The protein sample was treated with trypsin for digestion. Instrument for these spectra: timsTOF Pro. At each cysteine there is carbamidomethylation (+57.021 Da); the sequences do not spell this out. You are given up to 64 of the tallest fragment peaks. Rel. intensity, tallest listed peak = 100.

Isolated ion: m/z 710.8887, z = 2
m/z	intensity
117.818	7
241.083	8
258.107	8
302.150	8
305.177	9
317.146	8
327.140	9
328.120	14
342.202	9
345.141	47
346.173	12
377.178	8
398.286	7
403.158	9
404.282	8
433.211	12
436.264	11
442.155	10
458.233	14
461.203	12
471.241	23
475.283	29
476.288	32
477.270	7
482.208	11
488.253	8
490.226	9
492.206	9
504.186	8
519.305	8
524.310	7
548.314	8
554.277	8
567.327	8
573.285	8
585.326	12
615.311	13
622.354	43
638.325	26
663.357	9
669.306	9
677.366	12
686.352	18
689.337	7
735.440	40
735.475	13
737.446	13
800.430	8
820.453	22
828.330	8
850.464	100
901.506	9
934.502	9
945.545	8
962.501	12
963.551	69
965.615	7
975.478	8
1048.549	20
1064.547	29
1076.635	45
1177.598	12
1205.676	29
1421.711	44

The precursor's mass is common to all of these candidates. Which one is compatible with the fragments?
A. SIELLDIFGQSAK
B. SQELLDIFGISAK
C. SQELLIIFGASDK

B: SQELLDIFGISAK.

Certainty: 99%
Peak annotations:
y3	305.177
y5	475.283
y6	622.354
y7	735.440
y8	850.464
y9	963.551
y10	1076.635
y11	1205.676
b3	345.141
y9-H2O	945.545
b5-NH3	554.277
b6-NH3	669.306
a3	317.146
QE internal	258.107
LLD internal	342.202
DIFG internal	433.211
ELLD internal	471.241